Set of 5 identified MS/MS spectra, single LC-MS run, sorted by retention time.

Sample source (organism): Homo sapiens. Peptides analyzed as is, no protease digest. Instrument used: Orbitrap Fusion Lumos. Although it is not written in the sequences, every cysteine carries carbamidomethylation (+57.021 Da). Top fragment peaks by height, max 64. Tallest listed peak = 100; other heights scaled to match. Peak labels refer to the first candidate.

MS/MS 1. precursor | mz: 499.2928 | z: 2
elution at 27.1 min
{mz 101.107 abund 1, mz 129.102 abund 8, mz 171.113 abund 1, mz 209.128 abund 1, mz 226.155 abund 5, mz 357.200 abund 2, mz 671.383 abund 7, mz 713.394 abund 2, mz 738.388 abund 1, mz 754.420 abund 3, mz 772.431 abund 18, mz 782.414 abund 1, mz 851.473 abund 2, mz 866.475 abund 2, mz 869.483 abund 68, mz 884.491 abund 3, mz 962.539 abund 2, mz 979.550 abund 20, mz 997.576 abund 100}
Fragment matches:
mz,ion
101.107,a1
209.128,b2-NH3
226.155,b2
671.383,y7
754.420,y8-H2O
772.431,y8
851.473,y9-H2O
869.483,y9
997.576,precursor
Peptide: KPTGARPSAL (90%)
Species: Homo sapiens
Precursor neutral mass: 996.571 Da

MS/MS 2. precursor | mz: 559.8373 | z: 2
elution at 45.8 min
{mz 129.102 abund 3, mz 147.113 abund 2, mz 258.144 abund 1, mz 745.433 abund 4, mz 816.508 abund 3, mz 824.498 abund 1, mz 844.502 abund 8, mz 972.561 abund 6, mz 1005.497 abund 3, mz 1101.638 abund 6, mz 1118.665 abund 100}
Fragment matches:
mz,ion
129.102,y1-H2O
147.113,y1
258.144,y2-NH3
745.433,b7
816.508,a8
844.502,b8
972.561,b9
1118.665,precursor
Peptide: RLFTIGGVQK (90%)
Species: Homo sapiens
Precursor neutral mass: 1117.660 Da

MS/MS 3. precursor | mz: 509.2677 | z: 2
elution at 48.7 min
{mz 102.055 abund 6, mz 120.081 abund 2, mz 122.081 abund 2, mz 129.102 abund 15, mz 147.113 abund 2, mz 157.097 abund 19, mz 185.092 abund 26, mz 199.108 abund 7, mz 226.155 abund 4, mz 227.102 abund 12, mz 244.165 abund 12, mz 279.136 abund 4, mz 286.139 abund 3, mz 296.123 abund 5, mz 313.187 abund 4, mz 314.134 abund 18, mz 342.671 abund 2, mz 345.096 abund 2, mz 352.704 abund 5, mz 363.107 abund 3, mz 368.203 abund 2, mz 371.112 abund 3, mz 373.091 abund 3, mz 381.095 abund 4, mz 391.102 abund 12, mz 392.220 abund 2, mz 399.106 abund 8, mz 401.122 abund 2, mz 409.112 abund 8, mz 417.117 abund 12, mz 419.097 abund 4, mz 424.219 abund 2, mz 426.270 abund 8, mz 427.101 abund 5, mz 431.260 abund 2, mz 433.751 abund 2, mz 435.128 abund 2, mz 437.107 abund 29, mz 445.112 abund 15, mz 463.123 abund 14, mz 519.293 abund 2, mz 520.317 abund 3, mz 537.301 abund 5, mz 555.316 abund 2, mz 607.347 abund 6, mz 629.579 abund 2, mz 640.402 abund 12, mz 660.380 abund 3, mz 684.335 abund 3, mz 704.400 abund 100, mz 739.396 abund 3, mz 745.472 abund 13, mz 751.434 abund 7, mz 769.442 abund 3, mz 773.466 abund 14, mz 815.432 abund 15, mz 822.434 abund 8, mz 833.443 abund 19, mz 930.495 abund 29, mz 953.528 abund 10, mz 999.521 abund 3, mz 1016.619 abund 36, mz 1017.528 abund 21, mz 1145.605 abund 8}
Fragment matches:
mz,ion
102.055,E immonium
157.097,a2
185.092,b2
199.108,int. PE-CO
227.102,int. PE
279.136,y2
286.139,a3
296.123,b3-H2O
313.187,int. PSK
314.134,b3
352.704,y6²⁺
392.220,y3
426.270,int. PSKI
520.317,y4
607.347,y5
640.402,y6-CH4SO
704.400,y6
739.396,b7
769.442,y7-CH4SO
815.432,y7-H2O
822.434,b8-CH4SO
833.443,y7
930.495,y8
1017.528,precursor
Peptide: SPEPSKIM(ox)L (99%)
Species: Homo sapiens
Precursor neutral mass: 1016.521 Da

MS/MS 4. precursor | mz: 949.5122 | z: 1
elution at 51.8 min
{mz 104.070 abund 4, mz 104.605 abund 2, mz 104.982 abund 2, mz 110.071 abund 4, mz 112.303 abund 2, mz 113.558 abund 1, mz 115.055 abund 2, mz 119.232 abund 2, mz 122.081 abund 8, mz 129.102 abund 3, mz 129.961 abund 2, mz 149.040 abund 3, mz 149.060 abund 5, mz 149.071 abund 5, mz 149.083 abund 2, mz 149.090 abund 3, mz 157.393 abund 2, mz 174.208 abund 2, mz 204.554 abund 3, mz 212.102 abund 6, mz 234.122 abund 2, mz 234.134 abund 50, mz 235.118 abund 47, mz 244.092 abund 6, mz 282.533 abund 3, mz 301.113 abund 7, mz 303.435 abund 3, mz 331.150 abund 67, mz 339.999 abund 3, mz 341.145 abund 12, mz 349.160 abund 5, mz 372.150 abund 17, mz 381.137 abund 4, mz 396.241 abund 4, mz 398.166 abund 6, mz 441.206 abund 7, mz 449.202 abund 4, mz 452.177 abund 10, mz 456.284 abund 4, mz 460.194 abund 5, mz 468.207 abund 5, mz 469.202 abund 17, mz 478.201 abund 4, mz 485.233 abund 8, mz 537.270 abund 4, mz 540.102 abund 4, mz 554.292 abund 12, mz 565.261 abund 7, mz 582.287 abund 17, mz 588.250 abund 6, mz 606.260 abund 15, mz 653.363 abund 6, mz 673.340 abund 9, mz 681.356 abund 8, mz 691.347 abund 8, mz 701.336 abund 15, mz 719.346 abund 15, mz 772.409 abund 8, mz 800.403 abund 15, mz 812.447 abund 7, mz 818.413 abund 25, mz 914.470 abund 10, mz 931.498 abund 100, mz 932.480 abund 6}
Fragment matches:
mz,ion
110.071,H immonium
212.102,int. PN
235.118,b2
244.092,int. NE
301.113,int. NEG
341.145,int. PNE
349.160,b3
372.150,int. NEGA
398.166,int. PNEG
460.194,b4-H2O
469.202,int. PNEGA
478.201,b4
582.287,int. PNEGAL
588.250,b6-H2O
606.260,b6
691.347,a7
701.336,b7-H2O
719.346,b7
800.403,b8-H2O
812.447,y8
818.413,b8
931.498,precursor-H2O
932.480,precursor-NH3
Peptide: HPNEGALVL (99%)
Species: Homo sapiens
Precursor neutral mass: 948.505 Da

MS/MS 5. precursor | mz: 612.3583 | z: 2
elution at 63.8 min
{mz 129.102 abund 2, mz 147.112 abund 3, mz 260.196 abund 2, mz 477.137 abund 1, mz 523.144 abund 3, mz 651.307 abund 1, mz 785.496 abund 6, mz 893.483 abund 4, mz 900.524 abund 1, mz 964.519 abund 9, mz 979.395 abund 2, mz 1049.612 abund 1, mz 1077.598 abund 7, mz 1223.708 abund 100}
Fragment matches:
mz,ion
129.102,y1-H2O
147.112,y1
260.196,y2
785.496,y7
893.483,b8
900.524,y8
964.519,b9
1049.612,a10
1077.598,b10
1223.708,precursor
Peptide: (pyro)-QVLDGRQLALK (99%)
Species: Homo sapiens
Precursor neutral mass: 1222.702 Da